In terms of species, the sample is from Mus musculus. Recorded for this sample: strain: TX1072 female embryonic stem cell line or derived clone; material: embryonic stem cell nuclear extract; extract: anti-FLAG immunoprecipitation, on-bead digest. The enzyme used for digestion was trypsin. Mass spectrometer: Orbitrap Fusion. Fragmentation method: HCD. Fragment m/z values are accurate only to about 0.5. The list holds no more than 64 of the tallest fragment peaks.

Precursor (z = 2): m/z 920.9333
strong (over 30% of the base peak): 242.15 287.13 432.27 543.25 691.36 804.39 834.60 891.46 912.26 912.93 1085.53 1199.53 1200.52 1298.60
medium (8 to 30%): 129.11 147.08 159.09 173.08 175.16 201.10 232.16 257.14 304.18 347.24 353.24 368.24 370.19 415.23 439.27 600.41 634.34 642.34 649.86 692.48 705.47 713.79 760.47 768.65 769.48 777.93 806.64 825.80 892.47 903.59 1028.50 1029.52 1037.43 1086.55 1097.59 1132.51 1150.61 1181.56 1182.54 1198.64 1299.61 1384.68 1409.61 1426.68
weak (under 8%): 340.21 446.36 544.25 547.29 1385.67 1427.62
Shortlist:
1) (ac)-MLQQVNGHSLGSDAEGR [0.99]
Modifications: acetylation on the N-terminus; Theoretical neutral mass: 1839.8534 Da; Precursor error: -0.7 ppm; Explained intensity: 69%; Bonds covered: 15 of 16; Protein match: Unconventional myosin-XIX (Myo19, Q5SV80); Protein positions: 1-17
Assignments: y1 175.16, y2 232.16, y4 432.27, y5 547.29, y6 634.34, y7 691.36, y8 804.39, y9 891.46, y9++ 446.36, y10 1028.50, y11 1085.53, y12 1199.53, y12++ 600.41, y13 1298.60, y13++ 649.86, y14 1426.68, y14++ 713.79, y15++ 777.93, y16++ 834.60, b2 287.13, b3 415.23, b4 543.25, b5 642.34, b9 1037.43, b10 1150.61, y12-H2O 1181.56, y12-NH3 1182.54, b10-H2O 1132.51, b13 or y14-NH3 1409.61, precursor-H2O++ 912.26, b4 isotope 544.25, y7 isotope 692.48, y9 isotope 892.47, y10 isotope 1029.52, y11 isotope 1086.55, y12 isotope 1200.52, y13 isotope 1299.61, y14 isotope 1427.62